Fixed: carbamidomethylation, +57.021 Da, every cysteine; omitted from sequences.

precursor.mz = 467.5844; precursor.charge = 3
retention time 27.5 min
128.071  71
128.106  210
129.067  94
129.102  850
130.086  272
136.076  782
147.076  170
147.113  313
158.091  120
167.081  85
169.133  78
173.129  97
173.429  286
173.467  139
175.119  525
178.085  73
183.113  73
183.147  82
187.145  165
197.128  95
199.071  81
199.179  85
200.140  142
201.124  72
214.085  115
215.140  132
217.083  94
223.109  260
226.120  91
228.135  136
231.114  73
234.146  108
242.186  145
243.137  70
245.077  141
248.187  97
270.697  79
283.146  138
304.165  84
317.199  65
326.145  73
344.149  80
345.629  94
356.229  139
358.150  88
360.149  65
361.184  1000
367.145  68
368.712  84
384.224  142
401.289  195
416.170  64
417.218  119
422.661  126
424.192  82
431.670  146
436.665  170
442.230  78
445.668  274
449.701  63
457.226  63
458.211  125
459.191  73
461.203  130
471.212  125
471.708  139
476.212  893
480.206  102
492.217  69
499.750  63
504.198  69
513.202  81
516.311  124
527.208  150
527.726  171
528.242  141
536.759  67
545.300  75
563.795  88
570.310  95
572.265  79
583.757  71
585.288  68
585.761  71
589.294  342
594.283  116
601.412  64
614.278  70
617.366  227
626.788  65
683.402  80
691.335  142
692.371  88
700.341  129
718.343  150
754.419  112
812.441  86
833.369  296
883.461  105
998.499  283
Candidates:
1. IKNIVDELN[Deamidated]GER, probability 99%
Precursor error: +0.5 ppm
Intensity explained: 28%
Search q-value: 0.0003
Taxon: Fusobacterium nucleatum
Observed mass: 1399.731 Da
Residues whose order the peaks leave open: I1-K2, I4-V5
Fragment annotation:
  361.18 y3
  476.21 y4
  175.12 y1
  589.29 y5
  833.37 y7
  718.34 y6
  242.19 b2
  356.23 b3
  458.21 y8-17^2+
  158.09 y1-17
  812.44 b7
  304.17 y2
  683.40 b6
  572.27 y5-17
  442.23 int NIVD
  459.19 y4-17
  457.23 int IVDE

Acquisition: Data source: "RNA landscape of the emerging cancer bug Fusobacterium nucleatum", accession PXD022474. Species of origin: Fusobacterium nucleatum subsp. nucleatum ATCC 23726. Experimental condition: strain: ATCC 23726. Digestion: trypsin. Spectra were recorded on Orbitrap Fusion using HCD fragmentation.